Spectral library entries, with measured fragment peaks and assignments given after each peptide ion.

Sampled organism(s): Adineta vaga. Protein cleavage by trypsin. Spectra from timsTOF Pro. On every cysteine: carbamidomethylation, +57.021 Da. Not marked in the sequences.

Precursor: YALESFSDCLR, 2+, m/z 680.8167
235.1082: 10 b2
243.1333: 6 int LE
348.1955: 5 b3
403.2076: 8
421.1825: 5
433.1719: 5
448.2363: 12 y3
449.1783: 10
516.7490: 7
533.2663: 5
562.2590: 16
579.2860: 7
581.2675: 7
619.2789: 7
650.2943: 36 y5
671.8073: 44 precursor-H2O^2
672.3339: 5
782.3459: 32
797.3610: 37 y6
849.4274: 10
866.3852: 6 y7-H2O
884.3942: 100 y7
895.4289: 17
959.5099: 6
963.4651: 8
995.4253: 8 y8-H2O
1013.4358: 67 y8
1032.4872: 7
1033.4904: 8
1108.5114: 8 y9-H2O
1126.5204: 31 y9
1197.5577: 10 y10
1233.5801: 5
1271.6169: 5
1324.5955: 7
1342.6050: 84
1359.7140: 13
1360.6270: 57 precursor
3398.2778: 5
5000.0000: 8
Estimated probability: 99%

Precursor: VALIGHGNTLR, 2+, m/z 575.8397
349.1912: 5 y6^2
376.2384: 2
377.7036: 6 y7^2
383.2299: 2
389.2538: 2 y3
478.2792: 2
486.2635: 2 y4-NH3
489.3227: 2
519.2317: 2
526.3046: 11 y10^2
560.3184: 31 y5
591.3631: 3 b6
680.3495: 4 y6-NH3
693.3441: 2
697.3763: 28 y6
698.3619: 2
710.3693: 3
719.3602: 4
737.3642: 4 y7-NH3
737.3862: 2
738.3969: 2
754.3955: 100 y7
756.3751: 2
808.4489: 3
831.4647: 2
834.4546: 2
850.4565: 3 y8-NH3
863.4822: 3 b9
867.4828: 54 y8
945.5188: 3
963.5343: 2 y9-NH3
964.5509: 2
980.5685: 32 y9
1033.5870: 3 y10-H2O
1051.5979: 5 y10
1052.6265: 2
1132.6539: 9
1149.7020: 4
1150.6669: 24 precursor
5000.0000: 3
Estimated probability: 99%

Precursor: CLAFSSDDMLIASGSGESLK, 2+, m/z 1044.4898
274.1246: 6 b2
345.1602: 18 b3
347.2280: 4 y3
485.2409: 2
492.2271: 11 b4
501.2121: 2
579.2574: 5 b5
641.3131: 3
642.3065: 3
659.3372: 3 y7-H2O
677.3438: 9 y7
693.3445: 3
764.3797: 19 y8
781.3159: 3 b7
797.4188: 2
835.4164: 47 y9
867.3539: 3
896.3501: 5 b8
948.5062: 8 y10
950.5034: 3
991.4922: 3
1026.4664: 2
1027.3942: 4 b9
1035.4808: 10 precursor-H2O^2
1061.5872: 7 y11
1140.4633: 8 b10
1253.5615: 6 b11
1509.7288: 3 y15
1959.8676: 3
2069.9563: 11
2074.0549: 10
2086.8655: 6
2087.1128: 80
2087.9617: 100 precursor
2090.5525: 4
2092.0588: 58
2092.9448: 7
3134.3093: 6
4171.7134: 4
5000.0000: 19
Estimated probability: 99%